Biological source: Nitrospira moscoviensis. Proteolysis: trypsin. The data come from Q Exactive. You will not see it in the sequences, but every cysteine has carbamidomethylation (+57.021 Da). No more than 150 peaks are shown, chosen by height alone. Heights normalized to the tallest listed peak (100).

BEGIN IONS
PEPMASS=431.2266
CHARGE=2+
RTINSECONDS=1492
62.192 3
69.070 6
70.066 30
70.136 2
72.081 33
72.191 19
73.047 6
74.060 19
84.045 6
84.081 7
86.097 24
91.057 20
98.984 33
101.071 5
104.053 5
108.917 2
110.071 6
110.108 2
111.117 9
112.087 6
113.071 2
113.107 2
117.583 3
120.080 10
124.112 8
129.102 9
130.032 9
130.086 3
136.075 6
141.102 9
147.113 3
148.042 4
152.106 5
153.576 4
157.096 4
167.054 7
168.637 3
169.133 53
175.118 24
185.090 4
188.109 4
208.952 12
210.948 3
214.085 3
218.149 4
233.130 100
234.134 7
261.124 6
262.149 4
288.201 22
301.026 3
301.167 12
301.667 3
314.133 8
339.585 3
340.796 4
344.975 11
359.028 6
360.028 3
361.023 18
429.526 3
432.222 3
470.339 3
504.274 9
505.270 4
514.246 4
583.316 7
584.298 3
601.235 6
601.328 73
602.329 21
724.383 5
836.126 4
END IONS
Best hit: M(ox)IPSELR
P(correct): 0.99
Mods: oxidation on M1 | Explained intensity: 47% | Bonds covered: 4 of 6 | Protein: Glycine cleavage system H protein (gcvH, A0A0K2GBJ0) | Precursor neutral mass: 860.439 Da | Stretches of unproven order: M1-I2, S4-E5
Assigned peaks: 233.13 = a2, 601.33 = y5, 70.07 = imm(P), 86.10 = imm(L/I), 175.12 = y1, 288.20 = y2, 602.33 = y5 isotope, 301.17 = y5(2+), 504.27 = y4, 314.13 = internal PSE, 583.32 = y5-18, 234.13 = a2 isotope, 112.09 = imm(R-17), 261.12 = b2, 84.05 = imm(E-18), 104.05 = imm(M), 157.10 = internal PS-28, 185.09 = internal PS, 584.30 = y5-17, 301.67 = y5(2+) isotope